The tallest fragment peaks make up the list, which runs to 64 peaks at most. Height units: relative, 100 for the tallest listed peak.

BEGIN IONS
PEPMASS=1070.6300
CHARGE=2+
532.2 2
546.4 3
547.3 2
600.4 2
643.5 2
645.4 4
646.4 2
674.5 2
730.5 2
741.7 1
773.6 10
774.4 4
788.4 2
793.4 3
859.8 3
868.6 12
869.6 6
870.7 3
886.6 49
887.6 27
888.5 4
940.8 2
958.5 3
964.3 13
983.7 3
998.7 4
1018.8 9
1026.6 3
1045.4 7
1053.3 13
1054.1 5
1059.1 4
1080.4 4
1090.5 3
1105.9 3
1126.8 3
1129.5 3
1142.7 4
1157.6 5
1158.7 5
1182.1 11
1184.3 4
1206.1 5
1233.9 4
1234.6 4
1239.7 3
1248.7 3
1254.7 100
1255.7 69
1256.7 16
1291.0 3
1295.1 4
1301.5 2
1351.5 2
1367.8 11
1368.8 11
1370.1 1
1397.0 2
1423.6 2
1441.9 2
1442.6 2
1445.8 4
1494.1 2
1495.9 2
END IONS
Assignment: LYGVVLKLPPPAVPVTASYR (prob. 0.90)
Theoretical neutral mass: 2139.2456 Da
Precursor mass error: -0.1 ppm
Bonds covered: 6 of 19
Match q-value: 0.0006
Observed mass: 2139.245 Da
Fragment annotation:
| m/z | ion |
|---|---|
| 645.4 | b6 |
| 646.4 | b6 M+1 |
| 773.6 | b7 |
| 774.4 | b7 M+1 |
| 793.4 | y7 |
| 868.6 | b8-H2O |
| 886.6 | b8 |
| 887.6 | b8 M+1 |
| 983.7 | b9 |
| 1157.6 | y11 |
| 1248.7 | b12 |
| 1254.7 | y12 |
| 1255.7 | y12 M+1 |
| 1367.8 | y13 |
| 1368.8 | y13 M+1 |

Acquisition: Sample source (organism): Arabidopsis thaliana. Proteins were digested with trypsin. Acquisition instrument: LTQ Orbitrap Velos. Fragments were measured at unit resolution, so match them within 0.5 m/z.